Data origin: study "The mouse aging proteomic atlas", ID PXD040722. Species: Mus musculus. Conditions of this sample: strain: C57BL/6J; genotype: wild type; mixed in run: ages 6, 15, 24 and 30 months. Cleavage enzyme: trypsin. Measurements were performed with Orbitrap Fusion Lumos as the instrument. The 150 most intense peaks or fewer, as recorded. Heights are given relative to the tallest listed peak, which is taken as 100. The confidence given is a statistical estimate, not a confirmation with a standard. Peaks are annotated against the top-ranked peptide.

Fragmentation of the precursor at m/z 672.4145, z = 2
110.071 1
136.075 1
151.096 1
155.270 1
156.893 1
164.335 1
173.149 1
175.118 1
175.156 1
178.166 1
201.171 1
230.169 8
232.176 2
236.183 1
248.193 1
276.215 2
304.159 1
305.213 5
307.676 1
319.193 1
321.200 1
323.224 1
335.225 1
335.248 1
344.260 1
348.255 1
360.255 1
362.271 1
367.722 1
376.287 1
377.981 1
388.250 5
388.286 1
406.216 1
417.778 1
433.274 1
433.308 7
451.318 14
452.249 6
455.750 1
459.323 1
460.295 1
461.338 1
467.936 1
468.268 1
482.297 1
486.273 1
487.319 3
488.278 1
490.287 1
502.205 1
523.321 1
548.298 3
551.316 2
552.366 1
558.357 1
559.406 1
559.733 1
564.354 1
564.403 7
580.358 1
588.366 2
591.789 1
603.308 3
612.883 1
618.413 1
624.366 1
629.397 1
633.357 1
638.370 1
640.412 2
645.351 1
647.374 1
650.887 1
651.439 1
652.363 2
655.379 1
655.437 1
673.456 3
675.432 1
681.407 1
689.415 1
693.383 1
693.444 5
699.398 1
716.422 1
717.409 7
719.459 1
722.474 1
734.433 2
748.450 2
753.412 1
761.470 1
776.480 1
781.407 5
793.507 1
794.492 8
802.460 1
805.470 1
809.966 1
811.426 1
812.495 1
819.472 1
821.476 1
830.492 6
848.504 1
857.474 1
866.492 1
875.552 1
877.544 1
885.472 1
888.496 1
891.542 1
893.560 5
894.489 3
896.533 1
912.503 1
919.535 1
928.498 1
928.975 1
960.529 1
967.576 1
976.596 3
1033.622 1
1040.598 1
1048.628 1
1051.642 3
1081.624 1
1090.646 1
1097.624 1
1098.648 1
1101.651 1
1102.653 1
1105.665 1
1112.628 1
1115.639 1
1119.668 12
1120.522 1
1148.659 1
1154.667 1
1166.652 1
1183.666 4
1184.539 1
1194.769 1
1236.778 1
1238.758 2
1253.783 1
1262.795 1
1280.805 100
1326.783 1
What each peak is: y1 +K(tmtpro) at 451.318, y2 +I at 564.403, y3 +S at 651.439, y4 +A at 722.474, y5 +A at 793.507, b1 +(tmtpro)-M(ox) at 452.249, b2 +V at 551.316, b4 +AA at 693.383, y1-H2O at 433.308, y5-NH3 at 776.480, y5-H2O^2 at 388.250, y6-NH3 at 875.552, b2-CH4SO at 487.319, b3-CH4SO at 558.357, b4-CH4SO at 629.397, b5-CH4SO at 716.422, a2 at 523.321, parent-CH4SO^2 at 640.412, cleaved tag at 305.213
Suggested sequence: (tmtpro)-M(ox)VAASIK(tmtpro) (confidence 90%)
PTMs: a TMTpro tag on the N-terminus, oxidation on M1 and a TMTpro tag on K7; Theoretical neutral mass: 1342.8140 Da; Precursor neutral mass: 1342.814 Da; Residues the ladder does not order: none